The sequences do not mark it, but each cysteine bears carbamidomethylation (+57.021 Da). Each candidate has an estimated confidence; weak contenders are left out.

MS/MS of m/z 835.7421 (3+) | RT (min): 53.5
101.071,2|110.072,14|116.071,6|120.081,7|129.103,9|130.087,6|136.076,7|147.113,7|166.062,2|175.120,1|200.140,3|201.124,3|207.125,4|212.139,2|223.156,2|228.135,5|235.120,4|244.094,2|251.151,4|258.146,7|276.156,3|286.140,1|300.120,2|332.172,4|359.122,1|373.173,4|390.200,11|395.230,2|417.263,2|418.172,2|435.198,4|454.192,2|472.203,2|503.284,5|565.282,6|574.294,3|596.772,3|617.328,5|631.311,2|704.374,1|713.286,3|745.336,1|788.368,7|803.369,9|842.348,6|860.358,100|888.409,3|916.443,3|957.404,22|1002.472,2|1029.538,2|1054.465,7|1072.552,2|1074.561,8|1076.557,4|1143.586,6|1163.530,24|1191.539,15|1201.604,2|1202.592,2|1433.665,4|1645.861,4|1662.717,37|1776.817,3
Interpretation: FYDRYDPPHIEGGDILNINEK (99%)
Modified residues: none
Formula: C113H165N29O36
Calculated monoisotopic mass: 2504.1972 Da
Intensity explained: 79%
Backbone bonds with an ion: 14 of 20
Protein: Arginine deiminase (arcA, A0AA87TEY8)
Location: 205-225
Residues the ladder does not order: F1-Y5, G12-D14
Peak annotations: b6 at 860.358 | b14 at 1662.717 | a9 at 1163.530 | b7 at 957.404 | b9 at 1191.539 | imm. H at 110.072 | y3 at 390.200 | y1-H2O at 129.103 | imm. F at 120.081 | imm. Y at 136.076 | y1 at 147.113 | b8 at 1054.465 | y2-H2O at 258.146 | y1-NH3 at 130.087 | b6-H2O at 842.348 | y4 at 503.284 | y5 at 617.328 | int(LN) at 228.135 | b5 2+ at 373.173 | int(PH) at 235.120 | b11 at 1433.665 | y15 at 1645.861 | int(YDR) at 435.198 | int(PPH) at 332.172 | int(PH-CO) at 207.125 | int(HI) at 251.151 | y2 at 276.156 | int(LN-CO) at 200.140 | b15 2+ at 888.409 | y10 at 1072.552 | int(NE) at 244.094 | y11 at 1201.604 | int(HI-CO) at 223.156 | b5 at 745.336 | int(GDI) at 286.140 | int(EGGD) at 359.122

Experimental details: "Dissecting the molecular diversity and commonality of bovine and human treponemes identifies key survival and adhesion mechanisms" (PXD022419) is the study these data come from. The protease used was trypsin. Instrument of acquisition: Q Exactive.